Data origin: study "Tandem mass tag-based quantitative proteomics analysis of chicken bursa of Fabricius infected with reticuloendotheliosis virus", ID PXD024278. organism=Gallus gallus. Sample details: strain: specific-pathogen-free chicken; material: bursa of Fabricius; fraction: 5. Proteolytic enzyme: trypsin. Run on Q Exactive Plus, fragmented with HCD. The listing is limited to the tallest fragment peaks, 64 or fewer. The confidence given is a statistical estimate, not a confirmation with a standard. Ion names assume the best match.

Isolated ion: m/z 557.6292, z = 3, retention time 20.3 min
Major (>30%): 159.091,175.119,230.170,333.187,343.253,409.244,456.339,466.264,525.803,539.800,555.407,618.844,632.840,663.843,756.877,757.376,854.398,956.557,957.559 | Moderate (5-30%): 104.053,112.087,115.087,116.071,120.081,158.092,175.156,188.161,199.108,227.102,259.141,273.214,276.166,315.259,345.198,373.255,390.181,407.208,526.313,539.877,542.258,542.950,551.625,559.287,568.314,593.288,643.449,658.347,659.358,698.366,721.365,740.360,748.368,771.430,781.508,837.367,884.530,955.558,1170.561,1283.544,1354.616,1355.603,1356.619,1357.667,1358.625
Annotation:
175.119: y1 +R
276.166: y2 +T
407.208: y3 +M
593.288: y4 +W
740.360: y5 +F
854.398: y6 +N
663.843: y8++ +K[+229.1629]D
345.198: b1 +[+229.1629]-D
409.244: b3++ +K[+229.1629]D
466.264: b4++ +N
539.800: b5++ +F
632.840: b6++ +W
698.366: b7++ +M
158.092: y1-NH3
259.141: y2-NH3
390.181: y3-NH3
837.367: y6-NH3
551.625: prec-H2O+++
104.053: imm(M)
112.087: imm(R-NH3)
120.081: imm(F)
159.091: imm(W)
230.170: tag ion
Sequence: [+229.1629]-DK[+229.1629]DNFWMTR - 99%
Elemental formula: C69[13C]8H117N17[15N]2O20S
Monoisotopic mass: 1669.8652 Da
Share of listed intensity explained: 45%
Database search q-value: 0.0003
Species: Gallus gallus
Neutral mass: 1669.866 Da
Order not shown by the fragments: K2-D3